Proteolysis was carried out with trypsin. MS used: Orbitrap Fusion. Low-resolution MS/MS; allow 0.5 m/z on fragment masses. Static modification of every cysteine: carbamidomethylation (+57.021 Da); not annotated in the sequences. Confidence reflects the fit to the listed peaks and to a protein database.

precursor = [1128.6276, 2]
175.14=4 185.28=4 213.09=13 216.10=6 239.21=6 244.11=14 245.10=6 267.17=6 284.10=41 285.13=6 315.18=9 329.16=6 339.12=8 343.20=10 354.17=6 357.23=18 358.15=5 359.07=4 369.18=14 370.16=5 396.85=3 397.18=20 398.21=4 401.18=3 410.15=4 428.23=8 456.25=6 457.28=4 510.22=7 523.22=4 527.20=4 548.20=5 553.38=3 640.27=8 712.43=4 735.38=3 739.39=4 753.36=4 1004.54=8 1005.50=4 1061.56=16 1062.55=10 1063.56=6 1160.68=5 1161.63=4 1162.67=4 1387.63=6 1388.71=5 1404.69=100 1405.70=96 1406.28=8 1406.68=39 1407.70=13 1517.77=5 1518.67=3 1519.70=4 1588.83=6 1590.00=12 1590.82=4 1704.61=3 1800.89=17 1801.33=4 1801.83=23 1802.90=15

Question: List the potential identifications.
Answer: IVSGVPDAIPFVGPFIVELMR
Estimated probability: 0.99
Could also be: none found

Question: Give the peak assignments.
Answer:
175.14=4[y1] 185.28=4[n/a] 213.09=13[b2] 216.10=6[n/a] 239.21=6[n/a] 244.11=14[n/a] 245.10=6[n/a] 267.17=6[n/a] 284.10=41[n/a] 285.13=6[n/a] 315.18=9[n/a] 329.16=6[a4] 339.12=8[b4-H2O] 343.20=10[n/a] 354.17=6[n/a] 357.23=18[b4] 358.15=5[b4 M+1] 359.07=4[n/a] 369.18=14[n/a] 370.16=5[n/a] 396.85=3[n/a] 397.18=20[n/a] 398.21=4[n/a] 401.18=3[y3-H2O] 410.15=4[n/a] 428.23=8[a5] 456.25=6[b5] 457.28=4[n/a] 510.22=7[n/a] 523.22=4[n/a] 527.20=4[n/a] 548.20=5[y4] 553.38=3[b6] 640.27=8[a7] 712.43=4[n/a] 735.38=3[n/a] 739.39=4[b8] 753.36=4[n/a] 1004.54=8[y8] 1005.50=4[y8 M+1] 1061.56=16[y9] 1062.55=10[y9 M+1] 1063.56=6[n/a] 1160.68=5[y10] 1161.63=4[y10 M+1] 1162.67=4[n/a] 1387.63=6[y12-NH3] 1388.71=5[y12-NH3 M+1] 1404.69=100[y12] 1405.70=96[y12 M+1] 1406.28=8[n/a] 1406.68=39[n/a] 1407.70=13[n/a] 1517.77=5[y13] 1518.67=3[y13 M+1] 1519.70=4[n/a] 1588.83=6[y14] 1590.00=12[n/a] 1590.82=4[n/a] 1704.61=3[n/a] 1800.89=17[y16] 1801.33=4[n/a] 1801.83=23[n/a] 1802.90=15[n/a]

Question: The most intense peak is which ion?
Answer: m/z 1404.69 corresponds to y12, i.e. the last 12 residues (PFVGPFIVELMR), charge 1+.

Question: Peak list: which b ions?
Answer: b2, b4, b5, b6 and b8.

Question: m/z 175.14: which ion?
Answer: For m/z 175.14, the assignment is y1: the last residue (R), charge 1+.